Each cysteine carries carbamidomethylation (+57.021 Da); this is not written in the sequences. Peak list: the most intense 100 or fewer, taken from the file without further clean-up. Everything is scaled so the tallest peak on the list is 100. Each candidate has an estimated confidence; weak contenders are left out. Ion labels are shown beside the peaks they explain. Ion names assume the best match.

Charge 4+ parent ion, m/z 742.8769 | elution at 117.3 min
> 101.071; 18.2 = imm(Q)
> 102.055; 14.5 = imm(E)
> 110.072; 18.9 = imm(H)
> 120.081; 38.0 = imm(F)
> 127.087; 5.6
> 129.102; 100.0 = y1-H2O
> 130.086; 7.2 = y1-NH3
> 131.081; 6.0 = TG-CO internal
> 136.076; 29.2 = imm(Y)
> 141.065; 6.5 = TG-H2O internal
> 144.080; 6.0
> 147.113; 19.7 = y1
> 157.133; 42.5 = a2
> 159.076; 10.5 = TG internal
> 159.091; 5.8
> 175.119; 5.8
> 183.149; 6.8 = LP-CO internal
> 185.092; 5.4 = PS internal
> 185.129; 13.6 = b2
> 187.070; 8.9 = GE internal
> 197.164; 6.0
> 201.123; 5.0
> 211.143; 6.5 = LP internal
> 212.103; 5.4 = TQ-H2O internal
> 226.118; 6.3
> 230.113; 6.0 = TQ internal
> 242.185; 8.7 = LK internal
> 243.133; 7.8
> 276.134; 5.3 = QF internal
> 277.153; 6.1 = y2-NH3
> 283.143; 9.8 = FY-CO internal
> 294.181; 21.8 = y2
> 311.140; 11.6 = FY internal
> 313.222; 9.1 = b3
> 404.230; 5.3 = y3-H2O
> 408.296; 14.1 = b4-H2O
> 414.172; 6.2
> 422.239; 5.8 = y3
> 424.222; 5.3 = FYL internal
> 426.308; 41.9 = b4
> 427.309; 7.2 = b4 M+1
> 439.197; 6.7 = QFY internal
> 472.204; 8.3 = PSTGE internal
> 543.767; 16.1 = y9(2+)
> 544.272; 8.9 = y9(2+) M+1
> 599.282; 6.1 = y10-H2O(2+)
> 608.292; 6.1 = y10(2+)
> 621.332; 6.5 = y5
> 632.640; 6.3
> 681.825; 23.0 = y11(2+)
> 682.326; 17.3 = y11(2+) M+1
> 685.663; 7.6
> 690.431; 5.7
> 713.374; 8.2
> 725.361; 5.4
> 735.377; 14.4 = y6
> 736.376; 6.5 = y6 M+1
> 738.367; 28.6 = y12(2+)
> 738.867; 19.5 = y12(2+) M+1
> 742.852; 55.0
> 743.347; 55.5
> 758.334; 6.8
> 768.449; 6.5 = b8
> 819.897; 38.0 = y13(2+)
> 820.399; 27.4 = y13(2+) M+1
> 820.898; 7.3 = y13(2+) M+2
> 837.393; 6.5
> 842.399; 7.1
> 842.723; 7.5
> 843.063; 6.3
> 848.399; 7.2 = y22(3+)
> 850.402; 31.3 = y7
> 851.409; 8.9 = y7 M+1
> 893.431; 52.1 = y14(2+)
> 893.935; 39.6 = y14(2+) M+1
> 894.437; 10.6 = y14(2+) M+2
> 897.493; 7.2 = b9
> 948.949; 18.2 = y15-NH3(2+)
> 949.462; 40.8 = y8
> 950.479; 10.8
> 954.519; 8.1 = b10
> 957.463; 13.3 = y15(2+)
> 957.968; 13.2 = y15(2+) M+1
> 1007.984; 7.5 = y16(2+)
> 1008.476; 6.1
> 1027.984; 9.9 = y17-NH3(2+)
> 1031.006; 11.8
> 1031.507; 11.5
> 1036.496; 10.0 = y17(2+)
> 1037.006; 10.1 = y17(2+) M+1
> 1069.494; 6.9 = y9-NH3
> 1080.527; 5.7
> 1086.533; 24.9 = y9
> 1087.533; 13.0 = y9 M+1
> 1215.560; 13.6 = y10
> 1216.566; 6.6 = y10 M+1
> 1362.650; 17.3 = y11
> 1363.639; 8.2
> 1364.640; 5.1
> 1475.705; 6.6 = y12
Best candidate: ALKLPSTGEGTQFYLFEHVDNAQQFK
Confidence in the match: 0.99
Lower-ranked matches: -
Elemental formula: C136H202N34O41 | Calculated mass: 2967.4767 Da | Precursor mass error: +0.6 ppm | Share of listed intensity explained: 80% | Bond coverage: 20 of 25 | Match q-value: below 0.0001 | From protein: Heme oxygenase 2 (Hmox2, O70252) | Organism: Mus musculus | Measured neutral mass: 2967.478 Da | Residues the ladder does not order: A1-L2, P5-G8, A22-Q23

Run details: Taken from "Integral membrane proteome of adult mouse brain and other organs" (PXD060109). The sample comes from Mus musculus. Conditions of this sample: genotype: wild type; material: forebrain; extract: integral membrane fraction (carbonate-extracted); time: adult. The enzyme used for digestion was trypsin.